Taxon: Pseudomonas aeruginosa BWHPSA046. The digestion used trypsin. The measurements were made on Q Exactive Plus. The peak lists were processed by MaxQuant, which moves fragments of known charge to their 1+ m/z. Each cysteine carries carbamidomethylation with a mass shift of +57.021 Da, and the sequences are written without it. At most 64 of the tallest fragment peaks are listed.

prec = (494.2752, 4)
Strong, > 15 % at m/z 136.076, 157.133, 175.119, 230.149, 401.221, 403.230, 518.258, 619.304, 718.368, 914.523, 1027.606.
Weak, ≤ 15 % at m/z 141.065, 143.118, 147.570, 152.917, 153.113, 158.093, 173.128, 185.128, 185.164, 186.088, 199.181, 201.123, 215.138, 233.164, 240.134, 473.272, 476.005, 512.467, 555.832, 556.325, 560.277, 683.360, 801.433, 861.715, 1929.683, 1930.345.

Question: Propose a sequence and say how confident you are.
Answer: ALTAHHAVLITQVTDVER - confident, 99%

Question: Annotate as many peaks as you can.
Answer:
m/z 175.119: y1
m/z 403.230: y3
m/z 518.258: y4
m/z 619.304: y5
m/z 718.368: y6
m/z 185.128: b2
m/z 801.433: b8
m/z 401.221: b8(2+)
m/z 914.523: b9
m/z 1027.606: b10
m/z 158.093: y1-NH3
m/z 157.133: a2
m/z 173.128: internal VT-CO
m/z 201.123: internal VT
m/z 215.138: internal LT

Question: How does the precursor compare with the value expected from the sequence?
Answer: theoretical_mz=494.2746; error=+1.1 ppm.

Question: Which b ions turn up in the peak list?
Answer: b2, b8, b9 and b10.